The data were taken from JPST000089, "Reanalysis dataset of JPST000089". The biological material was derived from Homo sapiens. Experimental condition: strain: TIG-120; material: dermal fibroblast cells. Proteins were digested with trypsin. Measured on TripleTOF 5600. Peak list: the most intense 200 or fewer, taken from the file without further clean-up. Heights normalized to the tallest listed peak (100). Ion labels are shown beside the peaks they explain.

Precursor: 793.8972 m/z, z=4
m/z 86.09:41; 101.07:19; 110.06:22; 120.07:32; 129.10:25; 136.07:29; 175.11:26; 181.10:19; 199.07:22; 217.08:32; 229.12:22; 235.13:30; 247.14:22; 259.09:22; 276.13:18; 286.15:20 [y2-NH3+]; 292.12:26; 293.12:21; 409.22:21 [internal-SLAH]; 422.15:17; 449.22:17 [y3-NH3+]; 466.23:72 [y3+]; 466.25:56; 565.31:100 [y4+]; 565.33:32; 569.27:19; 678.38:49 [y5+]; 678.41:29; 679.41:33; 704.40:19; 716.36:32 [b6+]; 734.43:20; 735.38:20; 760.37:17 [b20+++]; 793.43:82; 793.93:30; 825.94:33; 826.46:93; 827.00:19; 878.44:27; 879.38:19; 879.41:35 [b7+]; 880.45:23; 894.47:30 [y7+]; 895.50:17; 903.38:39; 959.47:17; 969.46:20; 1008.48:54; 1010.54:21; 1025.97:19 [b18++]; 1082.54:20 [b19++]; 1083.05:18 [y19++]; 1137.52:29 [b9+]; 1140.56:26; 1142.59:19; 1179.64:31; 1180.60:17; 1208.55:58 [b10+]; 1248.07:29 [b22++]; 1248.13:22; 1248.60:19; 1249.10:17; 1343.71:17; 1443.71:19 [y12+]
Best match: KIESEEYEEALSLAHTYGLDTDLVYQR, probability 0.90
Matched intensity: 30% | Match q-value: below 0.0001 | Source protein: NBAS subunit of NRZ tethering complex (NBAS, A2RRP1) | Residues: 533-559 | Neutral mass: 3171.560 Da | Residues whose order the peaks leave open: K1-E6, L11-H15, T16-G18, T21-D22, Y25-R27